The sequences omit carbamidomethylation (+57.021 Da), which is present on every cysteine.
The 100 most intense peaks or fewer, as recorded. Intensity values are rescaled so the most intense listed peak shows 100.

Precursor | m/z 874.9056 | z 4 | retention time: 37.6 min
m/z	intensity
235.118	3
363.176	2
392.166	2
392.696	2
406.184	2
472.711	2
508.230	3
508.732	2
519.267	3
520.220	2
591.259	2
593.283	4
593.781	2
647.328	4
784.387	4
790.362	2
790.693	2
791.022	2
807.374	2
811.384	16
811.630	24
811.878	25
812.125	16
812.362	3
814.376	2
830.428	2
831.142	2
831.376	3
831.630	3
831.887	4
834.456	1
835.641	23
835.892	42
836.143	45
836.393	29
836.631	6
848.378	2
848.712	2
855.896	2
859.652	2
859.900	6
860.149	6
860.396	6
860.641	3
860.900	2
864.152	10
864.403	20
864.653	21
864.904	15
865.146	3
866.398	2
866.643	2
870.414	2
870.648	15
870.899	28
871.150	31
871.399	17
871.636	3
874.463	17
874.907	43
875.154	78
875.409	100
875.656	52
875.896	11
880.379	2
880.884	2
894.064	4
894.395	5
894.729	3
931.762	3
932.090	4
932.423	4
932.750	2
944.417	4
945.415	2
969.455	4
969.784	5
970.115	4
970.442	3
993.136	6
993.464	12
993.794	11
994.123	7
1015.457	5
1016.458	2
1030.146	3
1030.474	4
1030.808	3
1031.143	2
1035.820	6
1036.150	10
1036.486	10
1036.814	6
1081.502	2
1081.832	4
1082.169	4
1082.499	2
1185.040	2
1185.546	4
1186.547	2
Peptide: (carb)-NPHQALLHTANRPEDECVGEGLACHQLCAR (firm)
Modified residues: carbamylation on the N-terminus
Molecular formula: C142H226N50O48S3
Calculated mass: 3495.5943 Da
Mass error: -0.3 ppm
From protein: Receptor tyrosine-protein kinase erbB-2 (ERBB2, P04626)
Location: 488-517
Organism: Homo sapiens
Neutral mass: 3495.593 Da
Residues the ladder does not order: T9-D15, E16-E20, C28-R30
Fragment annotation:
m/z 406.184: y3 +CAR
m/z 519.267: y4 +L
m/z 647.328: y5 +Q
m/z 784.387: y6 +H
m/z 392.696: y6++
m/z 944.417: y7 +C
m/z 472.711: y7++
m/z 1015.457: y8 +A
m/z 508.230: y8++
m/z 1185.546: y10 +GL
m/z 593.283: y10++
m/z 880.379: y15++
m/z 848.378: y22+++
m/z 894.064: y23+++ +H
m/z 931.762: y24+++ +L
m/z 969.455: y25+++ +L
m/z 993.136: y26+++ +A
m/z 1035.820: y27+++ +Q
m/z 1081.502: y28+++ +H
m/z 811.384: y28++++
m/z 835.641: y29++++ +P
m/z 392.166: b3 +(carb)-NPH
m/z 520.220: b4 +Q
m/z 591.259: b5 +A
m/z 1185.040: b21++
m/z 790.362: b21+++
m/z 870.414: precursor-H2O++++
m/z 870.648: precursor-NH3++++
m/z 874.907: precursor++++
m/z 363.176: internal PHQ
m/z 508.732: y8++ iso1
m/z 593.781: y10++ iso1
m/z 790.693: b21+++ iso1
m/z 791.022: b21+++ iso2
m/z 811.630: y28++++ iso1
m/z 811.878: y28++++ iso2
m/z 812.125: y28++++ iso3
m/z 835.892: y29++++ iso1
m/z 836.143: y29++++ iso2
m/z 836.393: y29++++ iso3
m/z 848.712: y22+++ iso1
m/z 870.899: precursor-NH3++++ iso1
m/z 871.150: precursor-NH3++++ iso2
m/z 871.399: precursor-NH3++++ iso3
m/z 875.154: precursor++++ iso1
m/z 875.409: precursor++++ iso2
m/z 875.656: precursor++++ iso3
m/z 880.884: y15++ iso1
m/z 894.395: y23+++ iso1
m/z 894.729: y23+++ iso2
m/z 932.090: y24+++ iso1
m/z 932.423: y24+++ iso2
m/z 932.750: y24+++ iso3
m/z 945.415: y7 iso1
m/z 969.784: y25+++ iso1
m/z 970.115: y25+++ iso2
m/z 970.442: y25+++ iso3
m/z 993.464: y26+++ iso1
m/z 993.794: y26+++ iso2
m/z 994.123: y26+++ iso3
m/z 1016.458: y8 iso1
m/z 1036.150: y27+++ iso1
m/z 1036.486: y27+++ iso2
m/z 1036.814: y27+++ iso3
m/z 1081.832: y28+++ iso1
m/z 1082.169: y28+++ iso2
m/z 1082.499: y28+++ iso3
m/z 1186.547: y10 iso1

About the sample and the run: Biological source: Homo sapiens. Conditions of this sample: strain: BT-474; material: cultured breast cancer cells; extract: full proteome, hydrophilic strong anion exchange fractionation; fraction: 10. The protein sample was treated with trypsin for digestion. These are HCD spectra.